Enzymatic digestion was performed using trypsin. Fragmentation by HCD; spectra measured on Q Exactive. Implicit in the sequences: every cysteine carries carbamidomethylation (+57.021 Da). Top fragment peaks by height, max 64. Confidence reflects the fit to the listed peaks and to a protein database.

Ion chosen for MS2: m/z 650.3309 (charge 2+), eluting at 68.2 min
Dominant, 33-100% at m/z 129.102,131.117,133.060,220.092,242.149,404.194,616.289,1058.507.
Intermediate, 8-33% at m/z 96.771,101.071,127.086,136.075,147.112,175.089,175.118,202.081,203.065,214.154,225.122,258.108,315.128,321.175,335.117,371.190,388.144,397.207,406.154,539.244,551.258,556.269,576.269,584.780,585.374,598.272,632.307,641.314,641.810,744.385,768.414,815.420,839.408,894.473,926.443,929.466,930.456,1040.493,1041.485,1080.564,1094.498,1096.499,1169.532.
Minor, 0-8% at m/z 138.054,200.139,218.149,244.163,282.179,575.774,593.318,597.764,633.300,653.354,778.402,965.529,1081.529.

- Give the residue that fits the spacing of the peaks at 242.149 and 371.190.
  It works out to 129.041, which fits glutamate (E) (residue mass 129.043).

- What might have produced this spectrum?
  IQENAKPIADSN [confident]

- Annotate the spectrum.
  {"immonium Q": 101.07, "y1": 133.06, "int(AK)": 200.14, "y2-18": 202.08, "y2-17": 203.07, "a2": 214.15, "y2": 220.09, "b2-17": 225.12, "b2": 242.15, "int(QE)": 258.11, "int(PIA)": 282.18, "int(ENA)": 315.13, "y3": 335.12, "b3": 371.19, "y4-18": 388.14, "int(PIAD)": 397.21, "y4": 406.15, "b5-17": 539.24, "b5": 556.27, "y11-18(2+)": 584.78, "y6": 616.29, "p-17(2+)": 641.81, "y7": 744.39, "y8": 815.42, "y9": 929.47, "b9": 965.53, "y10-18": 1040.49, "y10-17": 1041.49, "y10": 1058.51, "b10": 1080.56, "y11-17": 1169.53}

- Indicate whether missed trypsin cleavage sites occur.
  Zero.

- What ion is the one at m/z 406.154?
  Peak m/z 406.154 -> y4: the last 4 residues (ADSN), charge 1+.